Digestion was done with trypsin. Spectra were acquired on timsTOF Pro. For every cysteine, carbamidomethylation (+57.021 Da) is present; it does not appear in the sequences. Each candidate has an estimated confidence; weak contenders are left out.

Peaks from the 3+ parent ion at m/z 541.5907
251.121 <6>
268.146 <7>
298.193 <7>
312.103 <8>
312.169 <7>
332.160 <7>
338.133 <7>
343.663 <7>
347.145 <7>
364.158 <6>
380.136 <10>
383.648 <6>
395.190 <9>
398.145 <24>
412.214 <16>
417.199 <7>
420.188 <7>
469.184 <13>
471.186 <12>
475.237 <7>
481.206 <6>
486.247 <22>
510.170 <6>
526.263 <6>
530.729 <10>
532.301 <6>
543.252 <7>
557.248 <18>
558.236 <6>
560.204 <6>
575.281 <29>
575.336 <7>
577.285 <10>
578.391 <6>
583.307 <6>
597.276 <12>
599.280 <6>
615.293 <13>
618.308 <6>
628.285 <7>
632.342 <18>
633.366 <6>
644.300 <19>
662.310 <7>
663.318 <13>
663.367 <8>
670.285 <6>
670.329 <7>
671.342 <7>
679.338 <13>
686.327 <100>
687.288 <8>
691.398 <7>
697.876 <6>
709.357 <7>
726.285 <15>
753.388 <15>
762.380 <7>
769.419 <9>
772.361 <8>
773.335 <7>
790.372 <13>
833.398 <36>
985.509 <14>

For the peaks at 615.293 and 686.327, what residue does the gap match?
The step is 71.034; alanine (A) has residue mass 71.037 and matches it.

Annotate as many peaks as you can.
343.663 y6++
380.136 int EMH-H2O
395.190 b4-NH3
398.145 int EMH
412.214 b4
417.199 y7++
469.184 int AEMH
486.247 y4
575.281 b5
597.276 y5-H2O
615.293 y5
644.300 b6-H2O
662.310 b6
686.327 y6
772.361 b7-H2O
773.335 b7-NH3
790.372 b7
833.398 y7

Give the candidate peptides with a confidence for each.
TPVNYSQFAEMHAK (0.98)

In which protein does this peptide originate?
phospholipid-hydroperoxide glutathione peroxidase (LOC109071199, A0A9Q9XQJ5, Cyprinus carpio), residues 70 to 83; the same sequence is also encoded elsewhere (other genes: 7).

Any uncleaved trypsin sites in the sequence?
None were missed.